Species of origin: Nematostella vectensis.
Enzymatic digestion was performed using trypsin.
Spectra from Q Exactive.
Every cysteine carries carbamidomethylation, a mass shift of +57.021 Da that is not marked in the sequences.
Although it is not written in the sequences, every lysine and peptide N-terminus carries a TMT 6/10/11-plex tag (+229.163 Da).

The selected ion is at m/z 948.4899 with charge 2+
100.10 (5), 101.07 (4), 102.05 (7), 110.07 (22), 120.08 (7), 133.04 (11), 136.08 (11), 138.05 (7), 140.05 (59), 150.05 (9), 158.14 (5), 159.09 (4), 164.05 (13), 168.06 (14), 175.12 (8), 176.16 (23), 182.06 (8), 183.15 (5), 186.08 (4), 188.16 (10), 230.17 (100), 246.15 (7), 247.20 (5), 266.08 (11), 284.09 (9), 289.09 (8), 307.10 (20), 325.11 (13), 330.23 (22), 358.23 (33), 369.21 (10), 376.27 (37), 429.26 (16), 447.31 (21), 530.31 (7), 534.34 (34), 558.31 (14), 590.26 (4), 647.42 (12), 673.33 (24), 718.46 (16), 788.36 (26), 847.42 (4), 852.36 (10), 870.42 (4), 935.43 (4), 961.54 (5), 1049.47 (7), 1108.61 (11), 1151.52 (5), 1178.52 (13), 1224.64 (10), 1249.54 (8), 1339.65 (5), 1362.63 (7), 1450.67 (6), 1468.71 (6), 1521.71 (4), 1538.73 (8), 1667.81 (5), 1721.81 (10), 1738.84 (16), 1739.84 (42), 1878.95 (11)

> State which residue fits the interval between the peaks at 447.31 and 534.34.
The spacing of 87.03 matches serine (S), whose residue mass is 87.03.

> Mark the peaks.
mz,ion
101.07,imm Q
102.05,imm E
120.08,imm F
230.17,whole tag
330.23,a1
358.23,b1
376.27,y1
429.26,b2
447.31,y2
530.31,a3
534.34,y3
558.31,b3
647.42,y4
673.33,b4
718.46,y5
788.36,b5
935.43,b6
961.54,y7
1049.47,b7
1108.61,y8
1178.52,b8
1249.54,b9
1362.63,b10
1450.67,y11-NH3
1521.71,y12-NH3
1538.73,y12

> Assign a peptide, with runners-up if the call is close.
QAEDDFNEALSAK
Posterior probability: 0.99

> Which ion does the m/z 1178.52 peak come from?
You are looking at b8 at m/z 1178.52, which corresponds to the first 8 residues (QAEDDFNE), charge 1+.

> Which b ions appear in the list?
b1, b2, b3, b4, b5, b6, b7, b8, b9 and b10.

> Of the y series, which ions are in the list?
y1, y2, y3, y4, y5, y7, y8 and y12.